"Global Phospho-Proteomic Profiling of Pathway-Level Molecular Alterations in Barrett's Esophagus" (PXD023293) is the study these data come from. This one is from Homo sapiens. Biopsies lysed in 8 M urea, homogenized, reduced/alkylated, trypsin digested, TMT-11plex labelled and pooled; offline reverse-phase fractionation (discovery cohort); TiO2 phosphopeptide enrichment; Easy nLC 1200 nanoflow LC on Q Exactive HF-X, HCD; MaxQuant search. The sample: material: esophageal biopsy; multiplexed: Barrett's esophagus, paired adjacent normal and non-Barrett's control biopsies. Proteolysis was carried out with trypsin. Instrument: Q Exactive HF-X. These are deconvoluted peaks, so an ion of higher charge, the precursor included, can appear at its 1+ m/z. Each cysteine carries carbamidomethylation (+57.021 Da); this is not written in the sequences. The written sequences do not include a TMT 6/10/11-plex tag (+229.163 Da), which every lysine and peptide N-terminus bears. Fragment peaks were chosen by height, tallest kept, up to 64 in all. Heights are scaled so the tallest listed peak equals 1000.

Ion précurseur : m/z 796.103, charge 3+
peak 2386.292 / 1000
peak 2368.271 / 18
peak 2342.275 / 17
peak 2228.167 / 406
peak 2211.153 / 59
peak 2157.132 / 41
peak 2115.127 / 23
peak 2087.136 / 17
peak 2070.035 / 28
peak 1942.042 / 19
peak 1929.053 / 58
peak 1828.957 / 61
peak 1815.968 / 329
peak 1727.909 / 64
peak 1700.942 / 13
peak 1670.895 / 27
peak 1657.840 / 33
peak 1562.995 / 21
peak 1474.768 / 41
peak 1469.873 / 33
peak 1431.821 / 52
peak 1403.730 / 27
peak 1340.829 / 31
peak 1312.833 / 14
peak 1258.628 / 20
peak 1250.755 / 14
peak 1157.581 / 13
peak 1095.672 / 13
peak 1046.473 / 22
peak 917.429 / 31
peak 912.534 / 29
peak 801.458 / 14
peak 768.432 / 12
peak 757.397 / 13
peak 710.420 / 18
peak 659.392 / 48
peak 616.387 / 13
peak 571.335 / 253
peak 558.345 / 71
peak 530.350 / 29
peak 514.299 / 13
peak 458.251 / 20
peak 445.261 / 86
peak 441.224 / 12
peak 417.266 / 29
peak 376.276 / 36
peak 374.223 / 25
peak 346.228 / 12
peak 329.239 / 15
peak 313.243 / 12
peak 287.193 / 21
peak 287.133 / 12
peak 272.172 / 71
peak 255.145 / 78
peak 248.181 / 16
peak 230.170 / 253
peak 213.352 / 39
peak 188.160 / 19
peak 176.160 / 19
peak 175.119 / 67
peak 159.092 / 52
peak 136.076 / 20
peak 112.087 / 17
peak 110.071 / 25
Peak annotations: [(112.09, "R-NH3 immonium"), (159.09, "W immonium"), (175.12, "y1"), (230.17, "tag ion"), (255.15, "y2-NH3"), (272.17, "y2"), (287.19, "b1"), (346.23, "a2"), (374.22, "b2"), (417.27, "a3"), (441.22, "y3-NH3"), (445.26, "b3"), (458.25, "y3"), (530.35, "a4"), (558.35, "b4"), (571.34, "y4"), (659.39, "b5"), (757.40, "y6"), (912.53, "b8"), (917.43, "y7"), (1046.47, "y8"), (1312.83, "a10"), (1340.83, "b10"), (1403.73, "y9"), (1469.87, "b11"), (1474.77, "y10"), (1670.90, "y12"), (1700.94, "b13"), (1727.91, "y13"), (1815.97, "b14"), (1828.96, "y14"), (1929.05, "b15"), (1942.04, "y15"), (2087.14, "a16"), (2115.13, "b16"), (2386.29, "precursor")]
Top candidate: GSAITGPVAKECADLWPR - 99%
Mods: only the fixed ones | Elemental formula: C100[13C]8H174N26[15N]2O30S | Organism: Homo sapiens